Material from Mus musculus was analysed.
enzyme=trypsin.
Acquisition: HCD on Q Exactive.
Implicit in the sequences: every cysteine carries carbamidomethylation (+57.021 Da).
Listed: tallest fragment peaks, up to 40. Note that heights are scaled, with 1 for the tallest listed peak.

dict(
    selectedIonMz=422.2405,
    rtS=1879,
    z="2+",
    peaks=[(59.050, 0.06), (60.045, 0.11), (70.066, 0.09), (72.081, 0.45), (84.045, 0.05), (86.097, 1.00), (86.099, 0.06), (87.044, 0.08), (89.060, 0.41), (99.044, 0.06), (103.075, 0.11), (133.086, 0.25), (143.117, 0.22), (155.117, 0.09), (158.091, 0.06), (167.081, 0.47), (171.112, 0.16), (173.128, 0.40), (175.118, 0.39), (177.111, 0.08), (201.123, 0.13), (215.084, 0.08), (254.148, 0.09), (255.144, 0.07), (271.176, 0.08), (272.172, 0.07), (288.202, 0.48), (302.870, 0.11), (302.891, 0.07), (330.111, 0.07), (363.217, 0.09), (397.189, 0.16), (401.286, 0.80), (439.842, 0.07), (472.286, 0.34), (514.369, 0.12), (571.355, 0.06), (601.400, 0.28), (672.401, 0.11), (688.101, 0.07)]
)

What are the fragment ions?
86.10 -> imm L/I | 401.29 -> y3 | 288.20 -> y2 | 173.13 -> internal SL-28 | 175.12 -> y1 | 601.40 -> y5 | 201.12 -> internal SL | 514.37 -> y4 | 60.05 -> imm S | 215.08 -> a2 | 271.18 -> y2-17 | 330.11 -> b3 | 158.09 -> y1-17 | 84.05 -> a1

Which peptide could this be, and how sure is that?
[Gln->pyro-Glu]-QMSLLLR
Estimated probability: 99%